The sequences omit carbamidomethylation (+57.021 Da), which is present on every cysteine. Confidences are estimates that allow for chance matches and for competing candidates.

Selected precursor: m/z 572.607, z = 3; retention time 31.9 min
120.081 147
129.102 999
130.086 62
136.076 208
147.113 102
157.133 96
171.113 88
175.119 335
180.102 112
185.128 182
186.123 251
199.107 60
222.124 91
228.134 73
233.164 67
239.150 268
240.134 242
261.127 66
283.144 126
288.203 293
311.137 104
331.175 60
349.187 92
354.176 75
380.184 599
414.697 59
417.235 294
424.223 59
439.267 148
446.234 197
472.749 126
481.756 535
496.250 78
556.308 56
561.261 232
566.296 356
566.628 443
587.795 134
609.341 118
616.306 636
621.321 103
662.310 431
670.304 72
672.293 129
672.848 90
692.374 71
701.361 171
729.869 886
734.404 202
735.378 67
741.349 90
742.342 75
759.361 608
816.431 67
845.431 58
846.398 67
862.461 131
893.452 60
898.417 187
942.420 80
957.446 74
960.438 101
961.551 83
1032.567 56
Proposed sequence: GKYFLM(ox)GGSPTDNNAK (99%)
Mods: oxidation on M6
Monoisotopic mass: 1714.7985 Da
Intensity explained: 40%
Backbone bonds with an ion: 11 of 15
Protein: D-xylose-binding periplasmic protein (Moth_2022, Q2RGX1)
Residues: 170-185
Species: Moorella thermoacetica
Stretches of unproven order: G1-K2, N13-A15
What each peak is: 147.11 is y1, 446.23 is y4, 561.26 is y5, 662.31 is y6, 759.36 is y7, 380.18 is y7++, 846.40 is y8, 960.44 is y10, 186.12 is b2, 349.19 is b3, 496.25 is b4, 609.34 is b5, 957.45 is b9, 129.10 is y1-H2O, 130.09 is y1-NH3, 741.35 is y7-H2O, 742.34 is y7-NH3, 414.70 is y8-H2O++, 942.42 is y10-H2O, 331.18 is b3-H2O, 692.37 is b6-CH4SO, 893.45 is b9-CH4SO, 424.22 is internal YFL, 120.08 is imm(F), 136.08 is imm(Y)

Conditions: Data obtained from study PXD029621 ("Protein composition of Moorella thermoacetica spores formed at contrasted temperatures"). Organism: Moorella thermoacetica ATCC 39073. Sample conditions: strain: ATCC 39073; material: spores; treatment: sporulation at 55 °C; medium: meat liver agar; extract: total spore protein extract. Proteins were digested with trypsin. Data were collected with HCD fragmentation on Exactive Plus.